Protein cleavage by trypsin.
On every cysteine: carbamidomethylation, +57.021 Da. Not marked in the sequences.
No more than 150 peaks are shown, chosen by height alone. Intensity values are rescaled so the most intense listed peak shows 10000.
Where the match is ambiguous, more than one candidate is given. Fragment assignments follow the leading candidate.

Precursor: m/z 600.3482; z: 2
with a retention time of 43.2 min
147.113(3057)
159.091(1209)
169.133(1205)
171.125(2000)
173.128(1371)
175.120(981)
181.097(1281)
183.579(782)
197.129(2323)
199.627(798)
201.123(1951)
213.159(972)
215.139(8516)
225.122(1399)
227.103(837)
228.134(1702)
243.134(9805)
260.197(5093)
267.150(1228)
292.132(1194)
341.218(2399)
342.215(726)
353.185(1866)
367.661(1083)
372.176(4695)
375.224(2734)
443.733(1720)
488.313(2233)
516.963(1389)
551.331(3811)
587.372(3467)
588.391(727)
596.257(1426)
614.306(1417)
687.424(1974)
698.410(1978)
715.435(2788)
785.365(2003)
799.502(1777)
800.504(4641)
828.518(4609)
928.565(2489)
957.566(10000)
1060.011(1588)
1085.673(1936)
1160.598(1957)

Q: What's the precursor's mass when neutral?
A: 1198.682 Da; that is (m/z − 1.00728) times 2.

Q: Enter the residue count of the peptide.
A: Number of residues: 10.

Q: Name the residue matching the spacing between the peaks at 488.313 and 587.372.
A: The observed gap, 99.059, agrees with the residue mass of valine (V), 99.068.

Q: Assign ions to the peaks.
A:
147.113 → y_1
260.197 → y_2
375.224 → y_3
488.313 → y_4
587.372 → y_5
715.435 → y_6
828.518 → y_7
957.566 → y_8
243.134 → b_2
372.176 → b_3
698.410 → y_6-NH3
225.122 → b_2-H2O
215.139 → a_2
213.159 → VL internal
228.134 → QV internal
341.218 → LQV internal

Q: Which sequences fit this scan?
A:
#1 LEELQVLDIK - 99%

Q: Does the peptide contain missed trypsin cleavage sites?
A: No missed sites.

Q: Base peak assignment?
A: Assignment for m/z 957.566: y_8, i.e. the last 8 residues (ELQVLDIK), charge 1+.

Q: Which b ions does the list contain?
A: b2 and b3.